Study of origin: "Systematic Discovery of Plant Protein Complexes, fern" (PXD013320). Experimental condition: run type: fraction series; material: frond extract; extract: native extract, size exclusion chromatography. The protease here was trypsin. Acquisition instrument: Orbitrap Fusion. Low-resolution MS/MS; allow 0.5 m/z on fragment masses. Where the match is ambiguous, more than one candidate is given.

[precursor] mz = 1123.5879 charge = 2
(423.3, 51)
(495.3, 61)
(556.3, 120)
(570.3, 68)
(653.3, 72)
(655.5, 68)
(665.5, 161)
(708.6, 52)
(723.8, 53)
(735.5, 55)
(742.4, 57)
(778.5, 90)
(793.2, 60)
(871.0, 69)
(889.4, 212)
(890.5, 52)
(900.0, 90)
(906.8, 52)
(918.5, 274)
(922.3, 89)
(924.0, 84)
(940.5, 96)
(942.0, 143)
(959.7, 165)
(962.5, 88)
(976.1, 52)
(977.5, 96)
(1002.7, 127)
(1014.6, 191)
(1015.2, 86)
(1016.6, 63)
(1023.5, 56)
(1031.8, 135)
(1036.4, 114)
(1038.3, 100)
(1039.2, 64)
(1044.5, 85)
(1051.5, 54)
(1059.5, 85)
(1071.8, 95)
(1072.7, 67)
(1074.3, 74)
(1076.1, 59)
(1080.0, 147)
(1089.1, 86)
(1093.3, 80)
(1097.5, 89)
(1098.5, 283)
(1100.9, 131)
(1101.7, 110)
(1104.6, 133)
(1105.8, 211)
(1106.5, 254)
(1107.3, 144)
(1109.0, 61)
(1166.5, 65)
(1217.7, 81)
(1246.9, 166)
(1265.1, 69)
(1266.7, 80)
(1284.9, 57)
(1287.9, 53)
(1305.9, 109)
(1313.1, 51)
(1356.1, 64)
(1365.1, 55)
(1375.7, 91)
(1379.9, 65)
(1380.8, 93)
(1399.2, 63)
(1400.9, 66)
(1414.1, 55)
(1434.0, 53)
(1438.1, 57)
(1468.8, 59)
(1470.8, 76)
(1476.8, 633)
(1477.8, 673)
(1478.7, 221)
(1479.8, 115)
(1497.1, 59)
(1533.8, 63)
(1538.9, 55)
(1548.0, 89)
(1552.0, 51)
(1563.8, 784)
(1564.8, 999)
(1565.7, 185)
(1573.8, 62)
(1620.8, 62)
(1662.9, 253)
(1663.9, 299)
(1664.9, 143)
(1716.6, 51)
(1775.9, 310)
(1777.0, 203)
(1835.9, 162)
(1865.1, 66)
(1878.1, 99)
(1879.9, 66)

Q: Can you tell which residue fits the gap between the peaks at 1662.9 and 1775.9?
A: For a gap of 113.0, the match is leucine or isoleucine (L/I), with residue mass 113.1.

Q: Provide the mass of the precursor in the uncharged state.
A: 2245.161 Da, i.e. (m/z − 1.00728) × 2.

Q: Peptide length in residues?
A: Residue count: 21.

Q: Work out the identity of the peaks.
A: [(742.4, "y6"), (889.4, "y7"), (1266.7, "y10"), (1476.8, "y12"), (1563.8, "y13"), (1662.9, "y14"), (1775.9, "y15"), (1878.1, "b18"), (665.5, "b8-H2O"), (962.5, "b11-H2O"), (556.3, "a7"), (655.5, "a8"), (890.5, "y7 13C"), (1477.8, "y12 13C"), (1663.9, "y14 13C"), (1777.0, "y15 13C")]

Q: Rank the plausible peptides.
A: {"IGGSGVLVSPLTYIFDEEPPR": "99%"}

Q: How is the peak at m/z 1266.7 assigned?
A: The peak at m/z 1266.7 is assigned to y10, which represents the last 10 residues (TYIFDEEPPR), charge 1+.